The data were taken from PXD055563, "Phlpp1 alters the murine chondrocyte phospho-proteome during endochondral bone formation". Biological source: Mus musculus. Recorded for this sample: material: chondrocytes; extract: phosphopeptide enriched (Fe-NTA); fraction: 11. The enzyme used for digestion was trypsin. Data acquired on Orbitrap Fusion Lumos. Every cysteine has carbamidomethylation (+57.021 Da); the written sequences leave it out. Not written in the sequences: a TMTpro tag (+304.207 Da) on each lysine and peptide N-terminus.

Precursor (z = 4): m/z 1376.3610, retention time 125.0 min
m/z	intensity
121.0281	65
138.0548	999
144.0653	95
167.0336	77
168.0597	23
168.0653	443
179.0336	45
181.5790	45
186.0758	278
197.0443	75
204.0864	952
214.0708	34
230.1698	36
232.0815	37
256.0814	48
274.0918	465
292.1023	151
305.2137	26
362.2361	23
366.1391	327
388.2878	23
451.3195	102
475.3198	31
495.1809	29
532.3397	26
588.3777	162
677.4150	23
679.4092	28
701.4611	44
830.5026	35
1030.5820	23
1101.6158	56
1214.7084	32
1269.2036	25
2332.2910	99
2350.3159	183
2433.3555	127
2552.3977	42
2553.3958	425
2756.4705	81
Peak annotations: HexNAc fragment oxonium at 138.0548, HexNAc fragment oxonium at 144.0653, HexNAc-2H2O oxonium at 168.0653, HexNAc-H2O oxonium at 186.0758, HexNAc oxonium at 204.0864, NeuAc-H2O oxonium at 274.0918, NeuAc oxonium at 292.1023, tag ion at 305.2137, b1 at 362.2361, HexHexNAc oxonium at 366.1391, y1 at 451.3195, b2 at 475.3198, b3 at 532.3397, y2 at 588.3777, b4 at 679.4092, y3 at 701.4611, y4 at 830.5026, y6 at 1030.5820, y7 at 1101.6158, y8 at 1214.7084, Y0 at 2350.3159, Y1 at 2553.3958, Y2 at 2756.4705
Top candidate: GLGFN(HexNAc5Hex6NeuAc4)LTELAEAEIHK (0.90)
Calculated mass: 5501.4144 Da
Source protein: Alpha-1-antiproteinase (SERPINA1, P34955)
Protein positions: 101-116
Protein's organism: Bos taurus
Observed mass: 5501.415 Da